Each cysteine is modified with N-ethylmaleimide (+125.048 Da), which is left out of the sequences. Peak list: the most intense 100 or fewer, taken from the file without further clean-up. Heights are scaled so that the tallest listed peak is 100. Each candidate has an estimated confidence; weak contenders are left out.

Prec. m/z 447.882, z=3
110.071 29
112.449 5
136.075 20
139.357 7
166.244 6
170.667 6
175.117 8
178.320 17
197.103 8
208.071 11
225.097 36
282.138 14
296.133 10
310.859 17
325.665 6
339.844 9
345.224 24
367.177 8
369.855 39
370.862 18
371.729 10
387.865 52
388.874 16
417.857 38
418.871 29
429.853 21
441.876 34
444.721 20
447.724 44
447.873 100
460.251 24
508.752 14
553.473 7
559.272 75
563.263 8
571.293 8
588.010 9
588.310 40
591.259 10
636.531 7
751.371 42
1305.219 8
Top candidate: SHTGAHYQDGLR, very high
Theoretical neutral mass: 1340.6222 Da | Cleavages seen: 9 of 11 | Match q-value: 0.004 | Measured neutral mass: 1340.624 Da | Peptide ends: one end was not made by the enzyme
Labelled peaks: H immonium = 110.071 | Y immonium = 136.075 | y1 = 175.117 | a2 = 197.103 | b2 = 225.097 | b6^2 = 296.133 | y3 = 345.224 | y11^3 = 418.871 | precursor-H2O^3 = 441.876 | y7^2 = 444.721 | y4 = 460.251 | y9^2 = 508.752 | y10^2 = 559.272 | a6 = 563.263 | y5-NH3 = 571.293 | y5 = 588.310 | b6 = 591.259 | y6 = 751.371

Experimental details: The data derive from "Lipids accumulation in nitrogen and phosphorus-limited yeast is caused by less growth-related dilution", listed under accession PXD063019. Species in the dataset: Yarrowia lipolytica and Rhodotorula toruloides. The sample: strain: IFO0880; material: cells; method: label-free data-dependent acquisition, Orbitrap Fusion Lumos. Proteolysis was carried out with trypsin. Precursors were fragmented using HCD.